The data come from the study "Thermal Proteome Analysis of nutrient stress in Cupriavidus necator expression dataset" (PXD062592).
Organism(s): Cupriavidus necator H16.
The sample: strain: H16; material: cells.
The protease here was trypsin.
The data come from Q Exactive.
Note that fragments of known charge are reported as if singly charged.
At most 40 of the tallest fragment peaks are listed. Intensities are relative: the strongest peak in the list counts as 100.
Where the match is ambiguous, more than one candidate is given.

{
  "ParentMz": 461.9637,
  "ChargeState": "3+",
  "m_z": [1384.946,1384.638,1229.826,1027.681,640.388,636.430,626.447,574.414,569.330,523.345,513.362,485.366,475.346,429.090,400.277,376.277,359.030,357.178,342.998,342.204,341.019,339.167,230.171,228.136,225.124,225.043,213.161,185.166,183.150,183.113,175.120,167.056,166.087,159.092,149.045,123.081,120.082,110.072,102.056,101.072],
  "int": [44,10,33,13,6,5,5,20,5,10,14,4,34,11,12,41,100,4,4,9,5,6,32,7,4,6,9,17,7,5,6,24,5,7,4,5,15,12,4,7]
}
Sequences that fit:
1. LVELNLQVVK[TMT6plex] (confidence 99%)
Modified residues: a TMT 6/10/11-plex tag on K10
Chemical formula: C61[13C]4H115N14[15N]O17
Mass error: -0.5 ppm
Matched intensity: 33%
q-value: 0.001
Protein match: Phasin (phaP1, Q0KBV4)
Location: 33-42
Taxon: Cupriavidus necator
Measured neutral mass: 1382.869 Da
What each peak is:
- 101.072: Q immonium
- 102.056: E immonium
- 185.166: a2+
- 213.161: b2+
- 230.171: tag ion
- 339.167: ELN-H2O internal
- 342.204: b3+
- 357.178: ELN internal
- 376.277: y1+
- 475.346: y2+
- 569.330: b5+
- 574.414: y3+